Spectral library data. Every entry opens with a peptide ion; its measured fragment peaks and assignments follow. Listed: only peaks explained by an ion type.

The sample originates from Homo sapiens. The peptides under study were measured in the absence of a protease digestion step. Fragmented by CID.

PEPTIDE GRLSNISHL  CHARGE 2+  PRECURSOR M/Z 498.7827
251.150 108 y2-H2O
269.161 227 y2
338.182 72 y3-H2O
356.193 165 y3
424.230 728 b8-H2O++
433.236 752 b8++
489.779 63 precursor-H2O++
528.289 70 b5
613.379 158 a6
641.373 492 b6
710.395 463 b7-H2O
728.406 999 b7
783.438 67 y7
865.465 66 b8
Estimated confidence: very strong

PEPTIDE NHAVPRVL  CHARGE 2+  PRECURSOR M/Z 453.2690
132.102 47 y1
235.083 492 b2-NH3
252.109 545 b2
305.134 68 b3-H2O
306.120 208 b3-NH3
323.146 258 b3
329.674 52 b6-NH3++
379.208 51 b7-NH3++
396.247 161 y7++
404.205 54 b4-H2O
405.189 172 b4-NH3
422.215 183 b4
484.323 619 y4
583.393 544 y5
654.430 999 y6
Estimated confidence: very strong